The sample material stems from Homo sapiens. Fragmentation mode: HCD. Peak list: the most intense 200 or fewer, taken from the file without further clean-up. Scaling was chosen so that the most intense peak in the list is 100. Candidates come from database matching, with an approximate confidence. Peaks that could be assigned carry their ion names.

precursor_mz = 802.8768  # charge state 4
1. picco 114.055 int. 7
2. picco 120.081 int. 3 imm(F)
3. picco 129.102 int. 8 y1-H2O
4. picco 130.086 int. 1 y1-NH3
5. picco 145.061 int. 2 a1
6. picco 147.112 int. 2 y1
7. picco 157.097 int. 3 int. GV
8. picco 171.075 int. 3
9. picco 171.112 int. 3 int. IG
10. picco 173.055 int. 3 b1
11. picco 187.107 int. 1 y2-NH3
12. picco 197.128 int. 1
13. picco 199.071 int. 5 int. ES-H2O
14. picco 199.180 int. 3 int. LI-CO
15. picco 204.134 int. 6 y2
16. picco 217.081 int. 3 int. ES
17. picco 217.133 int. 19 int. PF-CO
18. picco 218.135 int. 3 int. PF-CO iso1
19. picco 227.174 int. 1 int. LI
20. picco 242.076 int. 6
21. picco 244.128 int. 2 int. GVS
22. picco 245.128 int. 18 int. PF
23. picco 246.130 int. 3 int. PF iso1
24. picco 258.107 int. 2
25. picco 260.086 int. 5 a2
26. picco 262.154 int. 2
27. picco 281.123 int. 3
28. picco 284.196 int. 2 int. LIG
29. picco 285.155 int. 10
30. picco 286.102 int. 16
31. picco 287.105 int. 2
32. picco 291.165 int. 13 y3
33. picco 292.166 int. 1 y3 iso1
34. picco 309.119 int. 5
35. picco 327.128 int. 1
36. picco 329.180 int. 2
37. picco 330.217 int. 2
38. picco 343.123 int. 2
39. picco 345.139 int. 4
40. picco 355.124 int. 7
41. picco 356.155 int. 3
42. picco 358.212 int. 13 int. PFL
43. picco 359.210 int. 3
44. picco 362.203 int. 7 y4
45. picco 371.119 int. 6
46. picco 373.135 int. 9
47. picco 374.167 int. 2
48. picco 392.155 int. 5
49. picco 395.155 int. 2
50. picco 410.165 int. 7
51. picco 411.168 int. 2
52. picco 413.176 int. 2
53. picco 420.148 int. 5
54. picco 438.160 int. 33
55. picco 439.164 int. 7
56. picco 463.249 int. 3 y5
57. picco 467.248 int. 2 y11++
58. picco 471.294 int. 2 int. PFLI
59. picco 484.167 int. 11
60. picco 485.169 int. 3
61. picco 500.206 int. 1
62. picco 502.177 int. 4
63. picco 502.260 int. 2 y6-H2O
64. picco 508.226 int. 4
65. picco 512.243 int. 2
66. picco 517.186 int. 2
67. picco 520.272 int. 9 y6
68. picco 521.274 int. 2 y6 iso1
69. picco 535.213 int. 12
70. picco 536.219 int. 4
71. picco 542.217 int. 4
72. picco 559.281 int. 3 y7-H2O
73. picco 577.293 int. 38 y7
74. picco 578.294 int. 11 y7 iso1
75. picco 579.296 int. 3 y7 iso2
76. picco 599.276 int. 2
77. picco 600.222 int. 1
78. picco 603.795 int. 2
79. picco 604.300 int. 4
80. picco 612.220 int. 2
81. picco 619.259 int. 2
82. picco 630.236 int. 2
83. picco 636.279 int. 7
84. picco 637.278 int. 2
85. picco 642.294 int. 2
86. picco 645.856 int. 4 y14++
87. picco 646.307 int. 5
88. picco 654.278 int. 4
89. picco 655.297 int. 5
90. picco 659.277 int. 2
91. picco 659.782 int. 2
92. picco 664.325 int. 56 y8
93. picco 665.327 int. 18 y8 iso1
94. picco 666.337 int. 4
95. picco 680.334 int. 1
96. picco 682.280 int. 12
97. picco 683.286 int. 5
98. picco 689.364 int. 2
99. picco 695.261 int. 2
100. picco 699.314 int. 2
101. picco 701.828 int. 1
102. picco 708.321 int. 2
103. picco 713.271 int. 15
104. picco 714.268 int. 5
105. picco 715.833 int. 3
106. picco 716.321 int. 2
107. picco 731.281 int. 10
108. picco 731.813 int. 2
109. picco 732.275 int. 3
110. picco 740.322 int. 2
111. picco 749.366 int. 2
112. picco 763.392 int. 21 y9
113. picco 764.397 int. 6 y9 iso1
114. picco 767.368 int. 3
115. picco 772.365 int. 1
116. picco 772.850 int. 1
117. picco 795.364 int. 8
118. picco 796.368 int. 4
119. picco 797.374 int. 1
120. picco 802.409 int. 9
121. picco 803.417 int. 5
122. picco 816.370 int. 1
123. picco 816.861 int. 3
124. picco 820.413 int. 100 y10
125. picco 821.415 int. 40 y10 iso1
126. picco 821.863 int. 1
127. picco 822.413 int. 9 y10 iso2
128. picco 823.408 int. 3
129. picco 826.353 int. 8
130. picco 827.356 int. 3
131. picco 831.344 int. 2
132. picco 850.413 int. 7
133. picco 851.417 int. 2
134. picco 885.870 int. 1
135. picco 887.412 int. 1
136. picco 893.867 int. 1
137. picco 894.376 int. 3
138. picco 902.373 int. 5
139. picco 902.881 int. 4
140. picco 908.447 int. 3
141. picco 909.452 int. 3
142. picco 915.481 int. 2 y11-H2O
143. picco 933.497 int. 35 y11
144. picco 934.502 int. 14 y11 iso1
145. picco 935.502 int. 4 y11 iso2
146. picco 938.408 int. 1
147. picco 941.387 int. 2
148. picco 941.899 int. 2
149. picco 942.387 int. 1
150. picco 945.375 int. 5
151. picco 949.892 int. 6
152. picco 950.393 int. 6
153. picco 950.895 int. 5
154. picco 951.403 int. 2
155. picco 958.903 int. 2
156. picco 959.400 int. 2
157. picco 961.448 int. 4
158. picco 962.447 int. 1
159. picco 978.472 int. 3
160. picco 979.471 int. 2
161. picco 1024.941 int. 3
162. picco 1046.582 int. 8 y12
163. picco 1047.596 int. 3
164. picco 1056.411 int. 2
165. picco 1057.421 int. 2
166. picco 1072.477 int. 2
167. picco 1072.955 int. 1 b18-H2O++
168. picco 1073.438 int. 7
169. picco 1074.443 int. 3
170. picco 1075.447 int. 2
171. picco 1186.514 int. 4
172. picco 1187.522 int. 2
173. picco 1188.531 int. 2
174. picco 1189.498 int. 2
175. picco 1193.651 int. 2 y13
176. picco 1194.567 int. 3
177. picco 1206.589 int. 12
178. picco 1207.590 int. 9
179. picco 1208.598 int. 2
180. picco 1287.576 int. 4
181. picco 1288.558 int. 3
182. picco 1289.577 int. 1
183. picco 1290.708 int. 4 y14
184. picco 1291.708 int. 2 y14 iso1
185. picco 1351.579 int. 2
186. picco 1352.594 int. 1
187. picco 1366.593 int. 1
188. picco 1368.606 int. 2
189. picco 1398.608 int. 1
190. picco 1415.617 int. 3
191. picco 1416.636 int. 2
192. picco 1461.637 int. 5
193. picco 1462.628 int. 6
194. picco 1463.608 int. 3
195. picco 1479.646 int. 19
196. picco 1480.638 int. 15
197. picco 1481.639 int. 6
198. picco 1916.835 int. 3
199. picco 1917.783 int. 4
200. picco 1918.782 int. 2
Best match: (+43.01)-EDC(+57.02)ESPAPEADRPHQRPFLIGVSGGTASGK
P(correct): 90%
Modified residues: carbamylation on the N-terminus and carbamidomethylation on C3
Formula: C134H210N42O48S
Share of listed intensity explained: 47%
Organism: Homo sapiens
Observed mass: 3207.478 Da
Order taken from the database: D2-R16